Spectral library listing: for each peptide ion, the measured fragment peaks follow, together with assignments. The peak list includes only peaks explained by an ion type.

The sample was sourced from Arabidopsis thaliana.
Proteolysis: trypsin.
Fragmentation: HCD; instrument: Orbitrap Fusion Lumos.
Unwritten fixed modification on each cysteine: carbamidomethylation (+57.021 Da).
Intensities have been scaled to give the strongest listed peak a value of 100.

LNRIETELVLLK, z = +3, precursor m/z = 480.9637
(664.395 : 100) = y11^2+
(129.102 : 77) = y1-18
(147.112 : 75) = y1
(260.196 : 58) = y2
(856.453 : 42) = b7
(373.280 : 36) = y3
(187.144 : 34) = y3^2+
(472.349 : 33) = y4
(585.433 : 32) = y5
(626.362 : 30) = b5
(130.086 : 27) = y1-17
(714.479 : 20) = y6
(228.134 : 18) = b2
(384.237 : 17) = b3
(1068.601 : 17) = b9
(815.515 : 16) = y7
(655.391 : 15) = y11-18^2+
(608.350 : 14) = b5-18
(727.411 : 14) = b6
Estimated probability: 99%

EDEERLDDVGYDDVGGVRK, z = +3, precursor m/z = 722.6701
(516.326 : 100) = y5
(1101.470 : 97) = b9
(1002.399 : 75) = b8
(845.447 : 61) = y8
(1158.488 : 55) = b10
(615.394 : 41) = y6
(730.421 : 39) = y7
(984.389 : 34) = b8-18
(1065.529 : 31) = y10
(1140.478 : 20) = b10-18
(1083.461 : 19) = b9-18
(1008.511 : 15) = y9
(1551.595 : 13) = b13
(533.271 : 11) = y10^2+
(308.201 : 10) = y6^2+
(459.304 : 10) = y4
(336.120 : 9) = int GYD
(394.125 : 9) = int YDD
(217.082 : 9) = a2
(542.737 : 8) = b9-18^2+ isotope
(451.146 : 8) = int GYDD
(1533.599 : 8) = b13-18
(542.234 : 7) = b9-18^2+
Estimated probability: 99%